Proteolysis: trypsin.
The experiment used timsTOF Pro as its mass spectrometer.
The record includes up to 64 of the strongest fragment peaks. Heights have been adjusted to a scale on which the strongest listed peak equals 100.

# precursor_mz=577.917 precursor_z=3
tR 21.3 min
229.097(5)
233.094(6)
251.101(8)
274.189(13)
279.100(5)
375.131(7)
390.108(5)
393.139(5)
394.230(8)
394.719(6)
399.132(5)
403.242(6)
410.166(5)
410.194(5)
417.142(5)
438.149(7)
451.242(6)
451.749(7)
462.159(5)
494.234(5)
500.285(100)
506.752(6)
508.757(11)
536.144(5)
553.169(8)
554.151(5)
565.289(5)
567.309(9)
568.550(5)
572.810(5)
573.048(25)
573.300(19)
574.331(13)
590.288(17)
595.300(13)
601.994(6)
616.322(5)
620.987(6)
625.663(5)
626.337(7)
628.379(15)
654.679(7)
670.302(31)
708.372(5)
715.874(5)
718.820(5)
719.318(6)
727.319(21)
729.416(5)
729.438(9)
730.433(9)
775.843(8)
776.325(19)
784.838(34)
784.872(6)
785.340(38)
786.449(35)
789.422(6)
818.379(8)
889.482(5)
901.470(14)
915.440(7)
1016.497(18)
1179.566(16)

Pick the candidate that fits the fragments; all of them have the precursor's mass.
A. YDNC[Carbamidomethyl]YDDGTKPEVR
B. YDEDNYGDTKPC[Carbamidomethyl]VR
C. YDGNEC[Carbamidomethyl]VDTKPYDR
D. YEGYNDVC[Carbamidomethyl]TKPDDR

The answer is A.

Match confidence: 99%
Fragment matches:
* 251.101 = a2+
* 274.189 = y2+
* 279.100 = b2+
* 375.131 = b3-H2O+
* 390.108 = internal-DNC[Carbamidomethyl]
* 393.139 = b3+
* 451.242 = y8++
* 500.285 = y4+
* 508.757 = y9++
* 536.144 = b4-NH3+
* 553.169 = b4+
* 590.288 = y10++
* 628.379 = y5+
* 670.302 = y11++
* 718.820 = y12-NH3++
* 719.318 = y12-NH3++ isotope
* 727.319 = y12++
* 729.416 = y6+
* 775.843 = y13-H2O++
* 776.325 = y13-NH3++
* 784.838 = y13++
* 785.340 = y13++ isotope
* 786.449 = y7+
* 901.470 = y8+
* 1016.497 = y9+
* 1179.566 = y10+